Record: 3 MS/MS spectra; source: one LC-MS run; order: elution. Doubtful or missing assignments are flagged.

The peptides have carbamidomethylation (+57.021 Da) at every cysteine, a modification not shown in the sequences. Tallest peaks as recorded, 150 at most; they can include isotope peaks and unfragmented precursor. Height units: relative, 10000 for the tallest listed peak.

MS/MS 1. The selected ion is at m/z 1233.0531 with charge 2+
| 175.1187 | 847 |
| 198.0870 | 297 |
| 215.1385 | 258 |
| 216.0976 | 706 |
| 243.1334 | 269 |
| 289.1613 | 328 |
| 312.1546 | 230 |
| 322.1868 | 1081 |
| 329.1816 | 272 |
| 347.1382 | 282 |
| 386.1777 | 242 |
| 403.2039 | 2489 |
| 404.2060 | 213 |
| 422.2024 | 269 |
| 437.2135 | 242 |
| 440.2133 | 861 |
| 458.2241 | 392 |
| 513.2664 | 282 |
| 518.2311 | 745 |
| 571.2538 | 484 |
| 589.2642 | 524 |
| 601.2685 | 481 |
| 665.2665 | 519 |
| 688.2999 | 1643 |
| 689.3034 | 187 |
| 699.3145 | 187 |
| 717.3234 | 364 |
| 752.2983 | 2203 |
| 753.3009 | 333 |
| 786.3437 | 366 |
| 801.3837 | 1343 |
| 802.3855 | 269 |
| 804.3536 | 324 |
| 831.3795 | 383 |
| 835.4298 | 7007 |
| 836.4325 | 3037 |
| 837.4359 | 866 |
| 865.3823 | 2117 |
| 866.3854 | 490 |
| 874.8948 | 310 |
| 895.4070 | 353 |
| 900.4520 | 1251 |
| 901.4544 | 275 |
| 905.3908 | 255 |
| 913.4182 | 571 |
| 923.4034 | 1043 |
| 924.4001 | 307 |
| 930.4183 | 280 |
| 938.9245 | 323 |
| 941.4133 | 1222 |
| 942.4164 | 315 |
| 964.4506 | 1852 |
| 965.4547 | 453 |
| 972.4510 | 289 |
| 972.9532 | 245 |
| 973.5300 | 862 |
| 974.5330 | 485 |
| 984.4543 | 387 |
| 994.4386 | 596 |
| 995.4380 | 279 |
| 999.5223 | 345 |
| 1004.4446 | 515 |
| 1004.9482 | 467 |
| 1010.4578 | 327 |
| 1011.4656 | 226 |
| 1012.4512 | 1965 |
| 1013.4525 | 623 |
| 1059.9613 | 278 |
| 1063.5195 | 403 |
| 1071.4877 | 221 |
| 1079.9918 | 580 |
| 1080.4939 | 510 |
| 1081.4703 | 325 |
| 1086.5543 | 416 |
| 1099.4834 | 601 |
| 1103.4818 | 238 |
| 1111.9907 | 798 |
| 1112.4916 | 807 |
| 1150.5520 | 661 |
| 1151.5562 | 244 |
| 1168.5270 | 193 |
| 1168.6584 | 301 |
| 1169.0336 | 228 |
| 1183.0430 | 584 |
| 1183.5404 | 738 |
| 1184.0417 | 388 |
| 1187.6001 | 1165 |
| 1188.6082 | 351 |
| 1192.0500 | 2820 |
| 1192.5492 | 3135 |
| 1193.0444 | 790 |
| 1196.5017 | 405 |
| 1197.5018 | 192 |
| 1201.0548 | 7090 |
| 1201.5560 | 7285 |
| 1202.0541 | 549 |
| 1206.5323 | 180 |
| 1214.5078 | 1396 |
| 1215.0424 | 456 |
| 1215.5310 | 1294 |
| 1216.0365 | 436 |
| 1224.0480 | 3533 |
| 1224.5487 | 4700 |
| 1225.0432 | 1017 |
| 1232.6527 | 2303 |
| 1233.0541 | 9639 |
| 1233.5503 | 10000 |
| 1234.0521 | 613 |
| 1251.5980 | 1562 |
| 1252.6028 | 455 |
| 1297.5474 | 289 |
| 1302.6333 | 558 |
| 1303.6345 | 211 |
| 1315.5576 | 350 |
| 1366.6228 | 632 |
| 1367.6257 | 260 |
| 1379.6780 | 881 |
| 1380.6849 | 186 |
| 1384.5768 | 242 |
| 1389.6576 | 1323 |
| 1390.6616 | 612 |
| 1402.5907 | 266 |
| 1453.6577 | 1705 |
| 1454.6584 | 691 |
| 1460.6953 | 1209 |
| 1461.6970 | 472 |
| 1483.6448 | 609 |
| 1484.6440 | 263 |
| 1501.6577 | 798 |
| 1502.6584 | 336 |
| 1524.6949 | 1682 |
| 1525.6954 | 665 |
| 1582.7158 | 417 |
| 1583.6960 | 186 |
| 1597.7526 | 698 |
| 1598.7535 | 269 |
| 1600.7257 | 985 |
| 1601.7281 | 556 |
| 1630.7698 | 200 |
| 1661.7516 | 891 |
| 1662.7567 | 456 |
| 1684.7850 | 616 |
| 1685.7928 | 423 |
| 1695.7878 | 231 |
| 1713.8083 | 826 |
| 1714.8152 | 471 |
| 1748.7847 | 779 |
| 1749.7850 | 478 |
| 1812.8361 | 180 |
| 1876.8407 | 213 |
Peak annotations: 175.1187 is y1+, 198.0870 is internal SQ-H2O, 215.1385 is a2+, 216.0976 is internal SQ, 243.1334 is b2+, 289.1613 is y2+, 312.1546 is b3-H2O+, 329.1816 is internal LSQ, 347.1382 is internal SQM, 386.1777 is y3-NH3+, 403.2039 is y3+, 404.2060 is y3+ isotope, 440.2133 is b4-H2O+, 458.2241 is b4+, 518.2311 is y4+, 571.2538 is b5-H2O+, 589.2642 is b5+, 601.2685 is y5-CH4SO+, 665.2665 is y5+, 688.2999 is y6-CH4SO+, 689.3034 is y6-CH4SO+ isotope, 699.3145 is b6-H2O+, 717.3234 is b6+, 752.2983 is y6+, 753.3009 is y6+ isotope, 786.3437 is b7-H2O+, 801.3837 is y7-CH4SO+, 802.3855 is y7-CH4SO+ isotope, 804.3536 is b7+, 831.3795 is y15++, 865.3823 is y7+, 866.3854 is y7+ isotope, 874.8948 is y16++, 900.4520 is y8-CH4SO+, 901.4544 is y8-CH4SO+ isotope, 913.4182 is a8+, 923.4034 is b8-H2O+, 924.4001 is b8-H2O+ isotope, 930.4183 is y17-NH3++, 938.9245 is y17++, 941.4133 is b8+, 942.4164 is b8+ isotope, 964.4506 is y8+, 965.4547 is y8+ isotope, 972.4510 is y18-CH4SO++, 972.9532 is y18-CH4SO++ isotope, 984.4543 is a9+, 994.4386 is b9-H2O+, 995.4380 is b9-H2O+ isotope, 999.5223 is y9-CH4SO+, 1004.4446 is y18++, 1004.9482 is y18++ isotope, 1012.4512 is b9+, 1013.4525 is b9+ isotope, 1059.9613 is y19-NH3++, 1063.5195 is y9+, 1071.4877 is a10+, 1079.9918 is y20-CH4SO++, 1080.4939 is y20-CH4SO++ isotope, 1081.4703 is b10-H2O+, 1086.5543 is y10-CH4SO+, 1099.4834 is b10+, 1111.9907 is y20++, 1112.4916 is y20++ isotope, 1150.5520 is y10+, 1151.5562 is y10+ isotope, 1168.5270 is y21++, 1169.0336 is y21++ isotope, 1187.6001 is y11-CH4SO+, 1188.6082 is y11-CH4SO+ isotope, 1196.5017 is b11-H2O+, 1197.5018 is b11-H2O+ isotope, 1201.0548 is prec-CH4SO++, 1201.5560 is prec-CH4SO++ isotope, 1202.0541 is prec-CH4SO++ 2nd isotope, 1214.5078 is b11+, 1224.0480 is prec-H2O++, 1224.5487 is prec-H2O++ isotope, 1225.0432 is prec-H2O++ 2nd isotope, 1233.0541 is prec++, 1233.5503 is prec++ isotope, 1234.0521 is prec++ 2nd isotope, 1251.5980 is y11+, 1252.6028 is y11+ isotope, 1297.5474 is b12-H2O+, 1302.6333 is y12-CH4SO+, 1303.6345 is y12-CH4SO+ isotope, 1315.5576 is b12+, 1366.6228 is y12+, 1367.6257 is y12+ isotope, 1384.5768 is b13-H2O+, 1389.6576 is y13-CH4SO+, 1390.6616 is y13-CH4SO+ isotope, 1402.5907 is b13+, 1453.6577 is y13+, 1454.6584 is y13+ isotope, 1460.6953 is y14-CH4SO+, 1461.6970 is y14-CH4SO+ isotope, 1483.6448 is b14-H2O+, 1484.6440 is b14-H2O+ isotope, 1501.6577 is b14+, 1502.6584 is b14+ isotope, 1524.6949 is y14+, 1525.6954 is y14+ isotope, 1582.7158 is b15-H2O+, 1583.6960 is b15-NH3+, 1597.7526 is y15-CH4SO+, 1598.7535 is y15-CH4SO+ isotope, 1600.7257 is b15+, 1601.7281 is b15+ isotope, 1661.7516 is y15+, 1662.7567 is y15+ isotope, 1684.7850 is y16-CH4SO+, 1685.7928 is y16-CH4SO+ isotope, 1695.7878 is b16-H2O+, 1713.8083 is b16+, 1714.8152 is b16+ isotope, 1748.7847 is y16+, 1749.7850 is y16+ isotope, 1812.8361 is y17-CH4SO+, 1876.8407 is y17+
Hits: {"ELSQMQSHASDTSVVLSM(ox)DNNR": "99%"}
Modified residues: oxidation on M18; Calculated mass: 2464.0959 Da; Bonds covered: 20 of 21; Taxon: Homo sapiens; Measured neutral mass: 2464.092 Da; Order not fixed by the main ion series: S3-Q4

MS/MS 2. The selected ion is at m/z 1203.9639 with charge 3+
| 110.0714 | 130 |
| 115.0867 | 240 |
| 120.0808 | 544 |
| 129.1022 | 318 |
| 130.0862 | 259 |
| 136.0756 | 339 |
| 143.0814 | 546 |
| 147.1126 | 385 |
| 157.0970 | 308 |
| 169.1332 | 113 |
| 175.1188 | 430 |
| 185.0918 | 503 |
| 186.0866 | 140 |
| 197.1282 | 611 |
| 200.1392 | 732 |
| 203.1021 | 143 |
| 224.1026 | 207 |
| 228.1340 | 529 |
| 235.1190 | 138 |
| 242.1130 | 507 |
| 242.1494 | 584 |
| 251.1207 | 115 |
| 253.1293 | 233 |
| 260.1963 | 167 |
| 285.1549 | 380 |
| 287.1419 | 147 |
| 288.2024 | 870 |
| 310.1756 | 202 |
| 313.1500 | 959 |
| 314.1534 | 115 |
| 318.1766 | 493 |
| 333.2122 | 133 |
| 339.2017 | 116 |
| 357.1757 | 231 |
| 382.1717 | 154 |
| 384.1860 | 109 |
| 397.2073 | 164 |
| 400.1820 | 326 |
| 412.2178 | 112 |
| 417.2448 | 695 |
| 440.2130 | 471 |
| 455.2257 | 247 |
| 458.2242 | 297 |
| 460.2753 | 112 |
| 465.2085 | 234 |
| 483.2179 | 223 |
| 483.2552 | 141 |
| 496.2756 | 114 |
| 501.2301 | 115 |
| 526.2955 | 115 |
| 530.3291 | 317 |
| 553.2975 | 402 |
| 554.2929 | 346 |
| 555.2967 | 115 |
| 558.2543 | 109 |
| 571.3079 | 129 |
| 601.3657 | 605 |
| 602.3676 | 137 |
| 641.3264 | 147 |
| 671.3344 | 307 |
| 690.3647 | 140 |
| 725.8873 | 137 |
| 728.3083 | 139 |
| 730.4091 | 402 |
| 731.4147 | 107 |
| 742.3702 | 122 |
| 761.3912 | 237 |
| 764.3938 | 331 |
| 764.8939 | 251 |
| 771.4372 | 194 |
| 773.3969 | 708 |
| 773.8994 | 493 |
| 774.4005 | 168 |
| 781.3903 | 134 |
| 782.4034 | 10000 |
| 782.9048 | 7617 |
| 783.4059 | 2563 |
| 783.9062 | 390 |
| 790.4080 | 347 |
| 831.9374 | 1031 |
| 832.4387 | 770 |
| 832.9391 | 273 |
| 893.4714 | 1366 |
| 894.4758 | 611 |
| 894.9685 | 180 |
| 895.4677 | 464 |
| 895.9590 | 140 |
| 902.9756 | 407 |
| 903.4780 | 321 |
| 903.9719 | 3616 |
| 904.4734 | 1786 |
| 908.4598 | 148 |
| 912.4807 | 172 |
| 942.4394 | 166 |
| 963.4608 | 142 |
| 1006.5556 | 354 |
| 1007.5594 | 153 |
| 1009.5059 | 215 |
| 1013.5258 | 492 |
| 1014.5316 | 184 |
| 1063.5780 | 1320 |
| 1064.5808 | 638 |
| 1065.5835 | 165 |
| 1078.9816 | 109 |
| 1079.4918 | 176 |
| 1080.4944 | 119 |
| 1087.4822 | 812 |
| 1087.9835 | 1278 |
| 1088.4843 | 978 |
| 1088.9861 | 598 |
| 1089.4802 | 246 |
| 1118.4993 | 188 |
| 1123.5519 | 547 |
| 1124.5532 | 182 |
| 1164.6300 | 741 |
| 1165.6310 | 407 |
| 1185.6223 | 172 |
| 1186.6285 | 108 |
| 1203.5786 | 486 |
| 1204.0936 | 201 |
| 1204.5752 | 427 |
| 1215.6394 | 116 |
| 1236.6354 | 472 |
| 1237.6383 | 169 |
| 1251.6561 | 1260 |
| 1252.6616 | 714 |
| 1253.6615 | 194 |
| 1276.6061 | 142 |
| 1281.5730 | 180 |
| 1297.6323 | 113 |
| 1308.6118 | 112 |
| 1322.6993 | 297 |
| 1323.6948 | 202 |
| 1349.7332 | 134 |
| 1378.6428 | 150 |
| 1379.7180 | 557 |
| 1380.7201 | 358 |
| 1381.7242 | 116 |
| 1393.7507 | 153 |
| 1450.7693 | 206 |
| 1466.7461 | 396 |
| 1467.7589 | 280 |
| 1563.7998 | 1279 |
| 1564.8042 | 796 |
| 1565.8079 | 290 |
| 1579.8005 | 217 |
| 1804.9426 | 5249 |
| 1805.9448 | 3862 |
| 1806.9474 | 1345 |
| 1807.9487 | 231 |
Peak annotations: 115.0867 is internal AA-CO, 120.0808 is immonium F, 136.0756 is immonium Y, 143.0814 is internal AA, 157.0970 is internal PS-CO, 169.1332 is internal VP-CO, 175.1188 is y1+, 185.0918 is internal PS, 197.1282 is internal VP, 224.1026 is internal PSG-H2O, 242.1130 is internal PSG, 242.1494 is internal AAV, 285.1549 is a3+, 288.2024 is y2+, 313.1500 is b3+, 314.1534 is b3+ isotope, 339.2017 is internal AAVP, 400.1820 is internal PSGAS, 412.2178 is b4+, 417.2448 is y3+, 501.2301 is internal PSGAST, 530.3291 is y4+, 601.3657 is y5+, 602.3676 is y5+ isotope, 690.3647 is y13++, 730.4091 is y6+, 731.4147 is y6+ isotope, 773.3969 is y15-H2O++, 773.8994 is y15-H2O++ isotope, 774.4005 is y15-H2O++ 2nd isotope, 782.4034 is y15++, 782.9048 is y15++ isotope, 783.4059 is y15++ 2nd isotope, 783.9062 is y15++ 3rd isotope, 831.9374 is y16++, 832.4387 is y16++ isotope, 832.9391 is y16++ 2nd isotope, 893.4714 is y7+, 894.4758 is y7+ isotope, 902.9756 is b16++, 903.4780 is b16++ isotope, 1006.5556 is y8+, 1007.5594 is y8+ isotope, 1063.5780 is y9+, 1064.5808 is y9+ isotope, 1065.5835 is y9+ 2nd isotope, 1164.6300 is y10+, 1165.6310 is y10+ isotope, 1251.6561 is y11+, 1252.6616 is y11+ isotope, 1253.6615 is y11+ 2nd isotope, 1322.6993 is y12+, 1323.6948 is y12+ isotope, 1379.7180 is y13+, 1380.7201 is y13+ isotope, 1381.7242 is y13+ 2nd isotope, 1466.7461 is y14+, 1467.7589 is y14+ isotope, 1563.7998 is y15+, 1564.8042 is y15+ isotope, 1565.8079 is y15+ 2nd isotope, 1804.9426 is b16+, 1805.9448 is b16+ isotope, 1806.9474 is b16+ 2nd isotope, 1807.9487 is b16+ 3rd isotope
Hits: {"NPTVEVDLFTSKGLFRAAVPSGASTGIYEALELR at M+1": "75%", "N(deam)PTVEVDLFTSKGLFRAAVPSGASTGIYEALELR": "5%", "NPTVEVDLFTSKGLFR(cit)AAVPSGASTGIYEALELR": "5%"}
Taxon: Homo sapiens; Measured neutral mass: 3608.870 Da (M+1 peak)

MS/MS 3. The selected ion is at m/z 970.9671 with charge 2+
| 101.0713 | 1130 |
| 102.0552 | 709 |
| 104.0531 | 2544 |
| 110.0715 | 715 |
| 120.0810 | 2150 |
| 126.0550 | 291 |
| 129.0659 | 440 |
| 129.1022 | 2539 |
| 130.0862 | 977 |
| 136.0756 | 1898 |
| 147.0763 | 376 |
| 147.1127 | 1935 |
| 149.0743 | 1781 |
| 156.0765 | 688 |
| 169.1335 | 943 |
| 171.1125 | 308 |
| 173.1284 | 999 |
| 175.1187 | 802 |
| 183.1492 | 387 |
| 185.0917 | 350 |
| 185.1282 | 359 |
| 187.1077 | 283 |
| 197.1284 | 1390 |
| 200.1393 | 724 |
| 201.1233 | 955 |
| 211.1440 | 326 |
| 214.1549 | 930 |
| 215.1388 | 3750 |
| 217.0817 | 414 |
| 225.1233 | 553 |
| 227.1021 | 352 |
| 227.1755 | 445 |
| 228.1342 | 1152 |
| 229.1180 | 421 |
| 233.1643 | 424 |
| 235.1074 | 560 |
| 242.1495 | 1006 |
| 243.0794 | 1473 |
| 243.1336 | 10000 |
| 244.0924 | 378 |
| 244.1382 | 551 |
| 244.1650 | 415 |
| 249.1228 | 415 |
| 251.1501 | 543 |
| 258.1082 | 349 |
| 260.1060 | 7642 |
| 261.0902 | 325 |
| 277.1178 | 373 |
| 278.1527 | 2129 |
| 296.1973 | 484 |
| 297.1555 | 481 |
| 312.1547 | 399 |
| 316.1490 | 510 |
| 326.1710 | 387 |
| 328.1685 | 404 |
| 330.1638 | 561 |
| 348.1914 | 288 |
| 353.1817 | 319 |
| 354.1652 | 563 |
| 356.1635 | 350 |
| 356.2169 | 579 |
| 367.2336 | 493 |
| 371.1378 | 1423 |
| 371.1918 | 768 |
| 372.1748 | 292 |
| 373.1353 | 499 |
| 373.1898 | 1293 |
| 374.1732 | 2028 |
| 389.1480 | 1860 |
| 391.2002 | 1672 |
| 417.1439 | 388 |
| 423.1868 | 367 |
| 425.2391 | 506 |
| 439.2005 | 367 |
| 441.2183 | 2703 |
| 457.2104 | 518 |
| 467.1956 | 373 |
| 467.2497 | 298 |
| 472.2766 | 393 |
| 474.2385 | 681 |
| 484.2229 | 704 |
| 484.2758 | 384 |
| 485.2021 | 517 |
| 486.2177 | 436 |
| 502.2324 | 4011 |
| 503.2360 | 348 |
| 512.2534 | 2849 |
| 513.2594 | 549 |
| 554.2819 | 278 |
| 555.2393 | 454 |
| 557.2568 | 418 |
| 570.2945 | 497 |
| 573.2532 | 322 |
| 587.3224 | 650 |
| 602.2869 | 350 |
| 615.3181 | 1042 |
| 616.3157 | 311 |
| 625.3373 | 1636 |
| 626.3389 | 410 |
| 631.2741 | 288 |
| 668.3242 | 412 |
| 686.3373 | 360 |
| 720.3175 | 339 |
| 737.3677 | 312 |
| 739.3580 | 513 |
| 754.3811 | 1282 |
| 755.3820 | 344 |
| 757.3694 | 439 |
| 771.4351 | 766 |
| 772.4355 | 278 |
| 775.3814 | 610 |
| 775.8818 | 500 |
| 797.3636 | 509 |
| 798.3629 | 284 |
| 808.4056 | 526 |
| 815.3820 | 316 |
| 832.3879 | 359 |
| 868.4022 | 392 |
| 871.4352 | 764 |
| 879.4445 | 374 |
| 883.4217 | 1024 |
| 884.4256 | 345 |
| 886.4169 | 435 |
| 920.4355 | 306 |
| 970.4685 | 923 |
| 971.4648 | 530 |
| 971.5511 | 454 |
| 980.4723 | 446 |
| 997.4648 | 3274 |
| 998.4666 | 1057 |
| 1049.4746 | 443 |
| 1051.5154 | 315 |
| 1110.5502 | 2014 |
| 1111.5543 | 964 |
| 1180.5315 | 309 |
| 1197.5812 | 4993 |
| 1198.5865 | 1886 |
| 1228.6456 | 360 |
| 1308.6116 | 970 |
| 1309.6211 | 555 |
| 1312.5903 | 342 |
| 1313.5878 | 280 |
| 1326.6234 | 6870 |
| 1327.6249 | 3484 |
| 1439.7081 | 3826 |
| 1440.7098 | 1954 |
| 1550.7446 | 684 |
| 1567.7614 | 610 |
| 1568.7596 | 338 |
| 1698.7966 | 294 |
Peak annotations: 101.0713 is immonium Q, 102.0552 is immonium E, 104.0531 is immonium M, 129.1022 is y1-H2O+, 130.0862 is y1-NH3+, 136.0756 is immonium Y, 147.1127 is y1+, 173.1284 is internal SL-CO, 185.1282 is internal LA, 200.1393 is internal LN-CO, 201.1233 is internal SL, 214.1549 is internal QI-CO, 215.1388 is a2+, 217.0817 is internal ES, 225.1233 is b2-H2O+, 228.1342 is internal LN, 235.1074 is internal AY, 242.1495 is internal QI, 243.0794 is internal EM-H2O, 243.1336 is b2+, 244.0924 is internal NE, 244.1382 is b2+ isotope, 260.1060 is internal MQ, 261.0902 is internal EM, 278.1527 is y2+, 312.1547 is internal IES-H2O, 330.1638 is internal IES, 348.1914 is internal LAY, 353.1817 is internal QIE-H2O, 354.1652 is internal EEL-H2O, 356.1635 is b3-H2O+, 371.1378 is internal EMQ-H2O, 371.1918 is internal QIE, 372.1748 is internal EEL, 373.1353 is internal NEE, 373.1898 is internal MQI, 374.1732 is b3+, 389.1480 is internal EMQ, 441.2183 is y3+, 474.2385 is a4+, 484.2229 is b4-H2O+, 485.2021 is b4-NH3+, 486.2177 is internal LNEE, 502.2324 is b4+, 503.2360 is b4+ isotope, 512.2534 is y4+, 513.2594 is y4+ isotope, 587.3224 is a5+, 615.3181 is b5+, 616.3157 is b5+ isotope, 625.3373 is y5+, 626.3389 is y5+ isotope, 754.3811 is y6+, 755.3820 is y6+ isotope, 775.3814 is y13-H2O++, 775.8818 is y13-H2O++ isotope, 883.4217 is y7+, 884.4256 is y7+ isotope, 997.4648 is y8+, 998.4666 is y8+ isotope, 1110.5502 is y9+, 1111.5543 is y9+ isotope, 1197.5812 is y10+, 1198.5865 is y10+ isotope, 1308.6116 is y11-H2O+, 1309.6211 is y11-H2O+ isotope, 1326.6234 is y11+, 1327.6249 is y11+ isotope, 1439.7081 is y12+, 1440.7098 is y12+ isotope, 1550.7446 is y13-NH3+, 1567.7614 is y13+, 1568.7596 is y13+ isotope, 1698.7966 is y14+
Hits: {"LEMQIESLNEELAYMK": "99%"}
Modified residues: none; Calculated mass: 1939.9271 Da; Bonds covered: 14 of 15; Measured neutral mass: 1939.920 Da; Order not fixed by the main ion series: L1-E2

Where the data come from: In terms of species, the sample is from Homo sapiens. Conditions of this sample: material: saliva; clinical group: healthy; fraction: 6. Fragmentation used: HCD.